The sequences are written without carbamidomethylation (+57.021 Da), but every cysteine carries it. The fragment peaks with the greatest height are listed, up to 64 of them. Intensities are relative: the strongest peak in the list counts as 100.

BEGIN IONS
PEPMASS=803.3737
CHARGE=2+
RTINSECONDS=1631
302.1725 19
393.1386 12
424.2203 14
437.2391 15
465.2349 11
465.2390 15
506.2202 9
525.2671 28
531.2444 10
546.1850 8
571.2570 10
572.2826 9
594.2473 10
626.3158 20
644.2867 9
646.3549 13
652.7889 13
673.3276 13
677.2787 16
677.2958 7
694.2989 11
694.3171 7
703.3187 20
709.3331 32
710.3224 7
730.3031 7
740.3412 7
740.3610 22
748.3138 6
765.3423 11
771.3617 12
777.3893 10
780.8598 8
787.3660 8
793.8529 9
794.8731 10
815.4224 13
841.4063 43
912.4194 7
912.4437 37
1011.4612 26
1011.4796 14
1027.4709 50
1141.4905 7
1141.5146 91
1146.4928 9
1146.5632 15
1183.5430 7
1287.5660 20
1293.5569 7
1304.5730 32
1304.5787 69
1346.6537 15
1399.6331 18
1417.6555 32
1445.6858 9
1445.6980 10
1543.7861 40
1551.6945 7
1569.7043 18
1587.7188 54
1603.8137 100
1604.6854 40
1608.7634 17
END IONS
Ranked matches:
1) TSIYNDATNTTNYK - 0.99
Modifications: none | Chemical formula: C68H104N18O27 | Calculated monoisotopic mass: 1604.7318 Da | Mass error: +0.6 ppm | Share of listed intensity explained: 42% | Bonds covered: 10 of 13 | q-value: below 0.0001 | Measured neutral mass: 1604.733 Da
Annotation:
y10: 1141.5146
y9: 1027.4709
y7: 841.4063
y8: 912.4437
y12: 1417.6555
y12++: 709.3331
y11: 1304.5730
y4: 525.2671
y6: 740.3610
y5: 626.3158
b3: 302.1725
b6-NH3: 677.2787
a4: 437.2391
y3: 424.2203
y11++: 652.7889
internal-YND: 393.1386
b6: 694.2989
b4: 465.2349
b7: 765.3423
y10++: 571.2570
b7-NH3: 748.3138

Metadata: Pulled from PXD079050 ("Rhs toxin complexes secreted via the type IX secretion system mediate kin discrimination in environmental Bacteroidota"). Derived from Chryseobacterium nematophagum. Recorded for this sample: material: culture supernatant (secreted proteins); genotype: wild type; time: overnight culture; extract: TCA precipitation. Proteins were proteolysed with trypsin. Mass spectrometer: timsTOF HT.